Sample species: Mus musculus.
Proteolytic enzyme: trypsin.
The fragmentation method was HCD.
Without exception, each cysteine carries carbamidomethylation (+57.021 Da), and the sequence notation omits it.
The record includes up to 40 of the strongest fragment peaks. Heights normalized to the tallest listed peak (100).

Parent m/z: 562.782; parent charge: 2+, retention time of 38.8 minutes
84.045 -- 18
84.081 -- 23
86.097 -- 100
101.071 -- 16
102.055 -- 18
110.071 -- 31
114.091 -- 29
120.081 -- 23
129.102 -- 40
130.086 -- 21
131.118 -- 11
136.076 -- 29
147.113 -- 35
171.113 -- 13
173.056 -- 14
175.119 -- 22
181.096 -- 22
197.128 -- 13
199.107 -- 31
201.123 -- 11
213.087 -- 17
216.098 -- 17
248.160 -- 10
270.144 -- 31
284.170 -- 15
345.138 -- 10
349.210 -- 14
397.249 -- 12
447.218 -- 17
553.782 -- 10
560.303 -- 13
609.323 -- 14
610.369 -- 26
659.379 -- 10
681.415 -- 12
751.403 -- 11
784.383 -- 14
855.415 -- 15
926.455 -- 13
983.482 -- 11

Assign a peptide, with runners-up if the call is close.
{"(ac)-VGAAEEELHK": 0.85}

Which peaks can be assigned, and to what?
147.113 = y1, 284.170 = y2, 784.383 = y6, 855.415 = y7, 926.455 = y8, 983.482 = y9, 199.107 = b2, 270.144 = b3, 129.102 = y1-H2O, 130.086 = y1-NH3, 181.096 = b2-H2O, 114.091 = a1, 171.113 = a2, 553.782 = precursor-H2O++, 84.045 = imm(E-H2O), 84.081 = imm(K-NH3), 86.097 = imm(L/I), 102.055 = imm(E), 110.071 = imm(H)

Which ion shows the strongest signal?
The ion imm(L/I) gives the peak at m/z 86.097; it corresponds to the immonium ion of leucine or isoleucine.

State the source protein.
Ribosome-binding protein 1 (Rrbp1, Q99PL5), residues 1359 to 1368.

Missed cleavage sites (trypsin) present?
None present.